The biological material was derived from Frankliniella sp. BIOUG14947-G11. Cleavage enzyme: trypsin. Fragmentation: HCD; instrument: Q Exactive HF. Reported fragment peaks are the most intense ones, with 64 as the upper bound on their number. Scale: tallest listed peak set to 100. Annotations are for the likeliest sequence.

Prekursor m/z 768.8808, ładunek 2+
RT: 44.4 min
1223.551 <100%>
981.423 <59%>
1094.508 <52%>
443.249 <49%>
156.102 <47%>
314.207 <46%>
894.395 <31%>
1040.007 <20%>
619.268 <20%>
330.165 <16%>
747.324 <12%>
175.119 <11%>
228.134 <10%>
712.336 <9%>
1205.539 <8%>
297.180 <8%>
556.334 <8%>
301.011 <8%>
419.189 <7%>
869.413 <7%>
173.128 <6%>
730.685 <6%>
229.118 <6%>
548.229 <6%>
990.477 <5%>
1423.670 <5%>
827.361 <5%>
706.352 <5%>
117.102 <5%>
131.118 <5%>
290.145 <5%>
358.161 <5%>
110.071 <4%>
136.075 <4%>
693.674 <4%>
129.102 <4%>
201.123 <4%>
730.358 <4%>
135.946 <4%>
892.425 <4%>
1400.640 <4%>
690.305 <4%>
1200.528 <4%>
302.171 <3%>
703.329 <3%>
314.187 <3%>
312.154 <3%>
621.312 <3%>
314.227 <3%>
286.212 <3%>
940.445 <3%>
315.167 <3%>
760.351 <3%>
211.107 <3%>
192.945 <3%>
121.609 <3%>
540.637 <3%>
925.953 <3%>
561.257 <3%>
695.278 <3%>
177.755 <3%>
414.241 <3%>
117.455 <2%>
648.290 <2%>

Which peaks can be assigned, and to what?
{"y1+": 175.119, "y2+": 290.145, "y3+": 419.189, "y4+": 548.229, "y5+": 619.268, "y6+": 747.324, "y7+": 894.395, "y8+": 981.423, "y9+": 1094.508, "y10+": 1223.551, "y11+": 1423.670, "y11++": 712.336, "b2+": 314.207, "b3+": 443.249, "b4+": 556.334, "y10-H2O+": 1205.539, "y11-H2O++": 703.329, "b2-NH3+": 297.180, "a2+": 286.212, "int(LS-CO)": 173.128, "int(LS)": 201.123, "int(K[Lactyl]E-CO)": 302.171, "int(K[Lactyl]E-H2O)": 312.154, "int(K[Lactyl]E)": 330.165}

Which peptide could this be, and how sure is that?
IK[Lactyl]ELSFQAEEDR
Estimated probability: 90%
Next best: none